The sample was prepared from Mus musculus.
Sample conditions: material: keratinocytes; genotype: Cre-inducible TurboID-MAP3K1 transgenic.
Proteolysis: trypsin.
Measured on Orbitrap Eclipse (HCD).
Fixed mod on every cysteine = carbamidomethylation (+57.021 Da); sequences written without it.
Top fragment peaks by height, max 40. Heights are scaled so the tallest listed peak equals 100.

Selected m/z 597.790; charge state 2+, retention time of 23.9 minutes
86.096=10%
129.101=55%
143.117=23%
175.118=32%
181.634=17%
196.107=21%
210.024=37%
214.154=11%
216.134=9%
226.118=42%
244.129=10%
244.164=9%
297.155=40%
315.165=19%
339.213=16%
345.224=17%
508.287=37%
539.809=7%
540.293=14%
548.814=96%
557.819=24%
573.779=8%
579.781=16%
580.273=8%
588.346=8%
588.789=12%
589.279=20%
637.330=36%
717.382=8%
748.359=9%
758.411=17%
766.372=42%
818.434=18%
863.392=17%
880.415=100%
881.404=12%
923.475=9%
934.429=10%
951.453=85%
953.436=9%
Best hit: (fo)-SKANEEYGLR
Estimated confidence: 0.85
Alternatives: none of these 0.15
Mods: formylation on the N-terminus
Calculated mass: 1193.5677 Da
Explained intensity: 55%
Taxon: Mus musculus
Neutral mass: 1193.565 Da
Fragment assignments:
86.10 imm. L/I
175.12 y1
216.13 a2
226.12 b2-H2O
244.13 b2
297.16 b3-H2O
315.17 b3
345.22 y3
508.29 y4
588.79 p-H2O++
589.28 p-NH3++
637.33 y5
748.36 y6-H2O
766.37 y6
863.39 y7-NH3
880.42 y7
934.43 y8-NH3
951.45 y8